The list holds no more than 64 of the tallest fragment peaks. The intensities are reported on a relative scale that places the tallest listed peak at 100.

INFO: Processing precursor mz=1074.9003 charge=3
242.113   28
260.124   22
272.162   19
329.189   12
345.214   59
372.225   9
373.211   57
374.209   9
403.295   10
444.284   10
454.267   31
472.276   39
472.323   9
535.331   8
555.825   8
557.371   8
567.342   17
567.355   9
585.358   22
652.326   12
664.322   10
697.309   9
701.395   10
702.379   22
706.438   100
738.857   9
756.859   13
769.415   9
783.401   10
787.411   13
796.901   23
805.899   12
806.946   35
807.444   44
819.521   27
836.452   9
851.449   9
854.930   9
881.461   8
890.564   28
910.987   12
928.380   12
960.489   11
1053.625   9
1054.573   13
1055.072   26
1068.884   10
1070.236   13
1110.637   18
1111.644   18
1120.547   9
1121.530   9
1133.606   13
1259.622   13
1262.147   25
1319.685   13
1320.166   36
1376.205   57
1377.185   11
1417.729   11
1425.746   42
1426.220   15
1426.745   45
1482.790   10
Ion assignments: b3-H2O at 242.113, b3 at 260.124, internal TGI at 272.162, y6-NH3^2+ at 345.214, b4 at 373.211, internal PIY at 374.209, a5 at 444.284, b5-H2O at 454.267, b5 at 472.276, y4 at 472.323, y10^2+ at 555.825, b6-H2O at 567.355, b6 at 585.358, y6 at 706.438, b8-H2O at 769.415, b8 at 787.411, b16-H2O^2+ at 796.901, b16^2+ at 805.899, y14^2+ at 806.946, y14^2+ isotope at 807.444, y7 at 819.521, y8 at 890.564, b18^2+ at 910.987, y9 at 1053.625, y18^2+ at 1054.573, y18^2+ isotope at 1055.072, precursor-H2O^3+ at 1068.884, y10 at 1110.637, y10 isotope at 1111.644, y23^2+ at 1262.147, y24^2+ at 1319.685, b26^2+ at 1376.205, y26^2+ at 1425.746
Best hit: TTGIVLDSGDGVTH[+57.0215]TVPIYEGYALPHAILR
Confidence: 0.70
Close rivals: n/a
Precursor neutral mass: 3221.679 Da

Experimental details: Origin (species): Adineta vaga. Experimental condition: material: whole animal soluble protein extract. The protease here was trypsin. Mass spectrometer used: timsTOF Pro.